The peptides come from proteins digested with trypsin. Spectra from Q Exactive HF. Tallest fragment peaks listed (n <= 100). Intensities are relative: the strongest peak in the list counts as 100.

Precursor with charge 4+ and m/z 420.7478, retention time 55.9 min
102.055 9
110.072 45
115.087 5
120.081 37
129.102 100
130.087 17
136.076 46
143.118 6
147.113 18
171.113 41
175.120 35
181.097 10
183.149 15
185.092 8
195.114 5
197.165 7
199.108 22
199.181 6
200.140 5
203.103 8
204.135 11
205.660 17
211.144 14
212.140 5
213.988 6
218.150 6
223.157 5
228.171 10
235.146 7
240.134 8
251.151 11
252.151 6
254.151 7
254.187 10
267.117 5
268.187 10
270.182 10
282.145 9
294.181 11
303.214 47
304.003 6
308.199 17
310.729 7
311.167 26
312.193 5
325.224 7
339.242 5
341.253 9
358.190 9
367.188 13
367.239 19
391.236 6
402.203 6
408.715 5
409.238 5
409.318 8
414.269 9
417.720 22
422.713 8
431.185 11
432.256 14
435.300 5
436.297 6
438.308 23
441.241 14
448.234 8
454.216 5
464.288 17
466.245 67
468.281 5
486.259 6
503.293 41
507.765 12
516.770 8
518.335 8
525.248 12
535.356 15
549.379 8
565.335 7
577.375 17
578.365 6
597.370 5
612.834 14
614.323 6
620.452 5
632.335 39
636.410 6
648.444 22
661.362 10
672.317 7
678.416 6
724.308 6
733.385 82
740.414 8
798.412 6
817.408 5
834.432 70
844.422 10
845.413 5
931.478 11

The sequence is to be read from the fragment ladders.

Since the precursor at m/z 420.7478 has charge 4+, its neutral mass is 1678.962 Da.

y ladder, starting at 19.018 for water plus a proton, read from the C-terminus:
y1 175.120: +156.102 = R
y2 303.214: +128.094 = K
y3 432.256: +129.042 = E
y4 503.293: +71.037 = A
y5 632.335: +129.042 = E
y6 733.385: +101.050 = T
y7 834.432: +101.047 = T
y8 931.478: +97.046 = P
Beyond the last y ion, up to the whole peptide (MH+): 748.49 = residues not identified by this step

With a proton (1.007) as the starting point, the b ladder from the N-terminus reads:
b2 228.171: +227.164 = a gap that could be K + V
b3 341.253: +113.082 = L/I
b4 438.308: +97.055 = P
b5 535.356: +97.048 = P
b6 648.444: +113.088 = L/I

The complement of y 931.478 lies 101.05 from b 648.444: T

The steps fix [gap 227.164]LPPLTPTTEAEKR, where a mass stands for residues that they leave open. L is written for L/I.

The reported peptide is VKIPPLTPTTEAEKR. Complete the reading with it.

- VK: calculated 227.163, observed 227.164
Whole peptide: calculated 1678.962 Da, measured 1678.962.

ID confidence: high
Fragment ions: 175.120 -> y1 +R; 303.214 -> y2 +K; 432.256 -> y3 +E; 503.293 -> y4 +A; 252.151 -> y4(2+); 632.335 -> y5 +E; 733.385 -> y6 +T; 834.432 -> y7 +T; 417.720 -> y7(2+); 931.478 -> y8 +P; 466.245 -> y8(2+); 311.167 -> y8(3+); 516.770 -> y9(2+) +T; 228.171 -> b2 +VK; 341.253 -> b3 +I; 438.308 -> b4 +P; 535.356 -> b5 +P; 268.187 -> b5(2+); 648.444 -> b6 +L; 614.323 -> y5-H2O; 358.190 -> y6-H2O(2+); 817.408 -> y7-NH3; 408.715 -> y7-H2O(2+); 507.765 -> y9-H2O(2+); 612.834 -> y11-H2O(2+); 661.362 -> y12-H2O(2+); 211.144 -> b2-NH3; 518.335 -> b5-NH3; 620.452 -> a6; 171.113 -> int(TP-CO); 181.097 -> int(TP-H2O); 185.092 -> int(TT-H2O); 195.114 -> int(PP); 199.108 -> int(TP); 203.103 -> int(TT); 294.181 -> int(PLT-H2O); 308.199 -> int(IPP); 312.193 -> int(PLT); 339.242 -> int(KIP); 102.055 -> imm E